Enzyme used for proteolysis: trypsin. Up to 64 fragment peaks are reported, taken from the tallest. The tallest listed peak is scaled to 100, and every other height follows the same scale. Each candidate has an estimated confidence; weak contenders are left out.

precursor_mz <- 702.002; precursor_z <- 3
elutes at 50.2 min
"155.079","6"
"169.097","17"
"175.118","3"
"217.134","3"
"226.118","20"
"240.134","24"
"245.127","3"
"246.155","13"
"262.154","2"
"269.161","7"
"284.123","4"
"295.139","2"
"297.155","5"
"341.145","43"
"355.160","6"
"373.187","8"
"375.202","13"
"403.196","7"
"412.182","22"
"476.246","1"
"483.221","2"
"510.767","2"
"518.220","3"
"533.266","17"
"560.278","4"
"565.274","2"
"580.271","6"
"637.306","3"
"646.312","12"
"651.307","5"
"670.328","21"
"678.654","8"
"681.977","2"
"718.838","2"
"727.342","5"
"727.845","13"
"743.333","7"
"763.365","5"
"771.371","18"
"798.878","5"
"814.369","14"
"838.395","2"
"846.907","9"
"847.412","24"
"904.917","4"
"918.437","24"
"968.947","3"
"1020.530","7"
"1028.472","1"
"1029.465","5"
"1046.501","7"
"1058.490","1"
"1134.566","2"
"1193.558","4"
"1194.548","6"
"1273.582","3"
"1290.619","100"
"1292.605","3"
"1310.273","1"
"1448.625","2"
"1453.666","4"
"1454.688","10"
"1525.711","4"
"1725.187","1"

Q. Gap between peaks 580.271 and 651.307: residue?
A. Between the peaks lies a gap of 71.036, matching alanine (A), for which the residue mass is 71.037.

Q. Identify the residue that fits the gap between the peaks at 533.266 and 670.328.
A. With a residue mass of 137.059, histidine (H) matches the gap of 137.062.

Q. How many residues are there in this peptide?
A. 20 residues.

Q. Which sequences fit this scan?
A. APGADPAAYPFQFTHGTEAR (confidence 0.99)

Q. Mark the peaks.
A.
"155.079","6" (PG internal)
"169.097","17" (b2)
"175.118","3" (y1)
"217.134","3" (PF-CO internal)
"226.118","20" (b3)
"240.134","24" (PAA internal)
"245.127","3" (PF internal)
"246.155","13" (y2)
"262.154","2" (?)
"269.161","7" (a4)
"284.123","4" (ADP internal)
"295.139","2" (?)
"297.155","5" (b4)
"341.145","43" (PGAD internal)
"355.160","6" (ADPA internal)
"373.187","8" (PFQ internal)
"375.202","13" (?)
"403.196","7" (PAAY internal)
"412.182","22" (b5)
"476.246","1" (y4)
"483.221","2" (?)
"510.767","2" (?)
"518.220","3" (?)
"533.266","17" (y5)
"560.278","4" (?)
"565.274","2" (?)
"580.271","6" (b7)
"637.306","3" (?)
"646.312","12" (?)
"651.307","5" (b8)
"670.328","21" (y6)
"678.654","8" (?)
"681.977","2" (?)
"718.838","2" (y12-NH3^2)
"727.342","5" (y12^2)
"727.845","13" (?)
"743.333","7" (?)
"763.365","5" (?)
"771.371","18" (y7)
"798.878","5" (?)
"814.369","14" (b9)
"838.395","2" (y15-NH3^2)
"846.907","9" (y15^2)
"847.412","24" (?)
"904.917","4" (?)
"918.437","24" (y8)
"968.947","3" (?)
"1020.530","7" (?)
"1028.472","1" (?)
"1029.465","5" (y9-NH3)
"1046.501","7" (y9)
"1058.490","1" (b11)
"1134.566","2" (?)
"1193.558","4" (y10)
"1194.548","6" (?)
"1273.582","3" (y11-NH3)
"1290.619","100" (y11)
"1292.605","3" (?)
"1310.273","1" (?)
"1448.625","2" (?)
"1453.666","4" (?)
"1454.688","10" (?)
"1525.711","4" (?)
"1725.187","1" (?)

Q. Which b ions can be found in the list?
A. b2, b3, b4, b5, b7, b8, b9 and b11.

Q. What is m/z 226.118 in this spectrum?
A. The peak at m/z 226.118 is the ion b3, which here means the first 3 residues (APG), charge 1+.

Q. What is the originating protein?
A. BSD domain-containing protein (SMACR_04159, A0A8S8ZNY4), residues 72 to 91.